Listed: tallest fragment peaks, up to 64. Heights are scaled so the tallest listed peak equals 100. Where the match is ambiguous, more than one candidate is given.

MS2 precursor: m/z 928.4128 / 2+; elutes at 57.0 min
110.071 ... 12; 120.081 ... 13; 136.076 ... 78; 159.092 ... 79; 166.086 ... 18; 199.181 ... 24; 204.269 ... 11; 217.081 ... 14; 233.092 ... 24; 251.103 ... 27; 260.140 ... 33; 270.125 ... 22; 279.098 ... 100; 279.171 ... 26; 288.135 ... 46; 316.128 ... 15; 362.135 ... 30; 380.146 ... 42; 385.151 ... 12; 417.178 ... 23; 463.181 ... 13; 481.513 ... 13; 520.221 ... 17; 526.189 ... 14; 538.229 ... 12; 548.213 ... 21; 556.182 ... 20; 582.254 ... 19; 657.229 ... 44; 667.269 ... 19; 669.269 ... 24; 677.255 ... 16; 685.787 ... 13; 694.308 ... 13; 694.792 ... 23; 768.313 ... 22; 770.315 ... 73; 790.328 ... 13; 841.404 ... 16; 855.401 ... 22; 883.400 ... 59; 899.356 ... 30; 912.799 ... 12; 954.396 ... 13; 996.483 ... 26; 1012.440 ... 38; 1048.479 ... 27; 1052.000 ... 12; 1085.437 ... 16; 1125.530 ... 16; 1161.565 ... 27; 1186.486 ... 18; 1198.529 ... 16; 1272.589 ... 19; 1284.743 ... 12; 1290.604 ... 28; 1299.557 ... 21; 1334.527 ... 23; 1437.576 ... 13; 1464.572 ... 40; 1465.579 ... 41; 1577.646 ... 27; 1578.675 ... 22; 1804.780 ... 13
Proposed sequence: YDTWELTDDHGMLIF
ID confidence: 99%
Theoretical neutral mass: 1854.8135 Da | Error: -1.3 ppm | Intensity explained: 51% | Bond coverage: 9 of 14 | Specificity: one end was not made by the enzyme | Stretches of unproven order: Y1-D2, T7-G11
Matched peaks: 110.071 immonium H; 120.081 immonium F; 136.076 immonium Y; 159.092 immonium W; 166.086 y1; 217.081 int. DT; 251.103 a2; 260.140 int. TW-CO; 270.125 int. TW-H2O; 279.098 b2; 279.171 y2; 288.135 int. TW; 316.128 int. WE; 362.135 b3-H2O; 380.146 b3; 417.178 int. TWE; 548.213 b4-H2O; 667.269 b11 2+; 677.255 b5-H2O; 1048.479 y9; 1161.565 y10; 1272.589 y11-H2O; 1290.604 y11; 1464.572 b12; 1465.579 b12 isotope; 1577.646 b13

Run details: Taxonomy: Prevotella intermedia ATCC 25611 = DSM 20706. Conditions of this sample: strain: ATCC 25611. Proteolysis: trypsin. MS/MS acquired on Orbitrap Fusion Lumos.